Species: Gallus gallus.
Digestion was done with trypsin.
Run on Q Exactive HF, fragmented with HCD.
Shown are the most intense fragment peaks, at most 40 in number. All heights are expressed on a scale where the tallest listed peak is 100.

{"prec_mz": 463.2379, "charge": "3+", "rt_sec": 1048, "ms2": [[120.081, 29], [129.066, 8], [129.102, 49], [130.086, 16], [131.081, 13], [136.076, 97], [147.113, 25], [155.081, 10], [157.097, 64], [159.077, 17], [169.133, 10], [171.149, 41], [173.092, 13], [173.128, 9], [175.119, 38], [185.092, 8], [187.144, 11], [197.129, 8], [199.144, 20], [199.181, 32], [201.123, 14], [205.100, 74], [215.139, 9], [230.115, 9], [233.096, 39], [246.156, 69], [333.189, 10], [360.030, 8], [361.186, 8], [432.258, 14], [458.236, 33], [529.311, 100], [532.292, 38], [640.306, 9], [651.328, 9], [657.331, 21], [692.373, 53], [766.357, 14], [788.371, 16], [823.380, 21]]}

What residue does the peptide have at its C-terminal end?
Arginine, R.

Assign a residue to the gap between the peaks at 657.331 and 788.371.
The spacing of 131.040 matches methionine (M), whose residue mass is 131.040.

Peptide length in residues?
Residue count: 13.

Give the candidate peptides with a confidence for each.
#1 VVATTQMQAPDAR (99%)

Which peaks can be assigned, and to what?
y1+ (175.119) | y2+ (246.156) | y3+ (361.186) | y4+ (458.236) | y6+ (657.331) | y7+ (788.371) | b2+ (199.144) | y6-NH3+ (640.306) | a2+ (171.149)
Another precursor seems to contribute: TMYPVASR (2+, m/z 462.73): b2+ (233.096) | y3+ (333.189) | y4+ (432.258) | y5+ (529.311) | y6+ (692.373)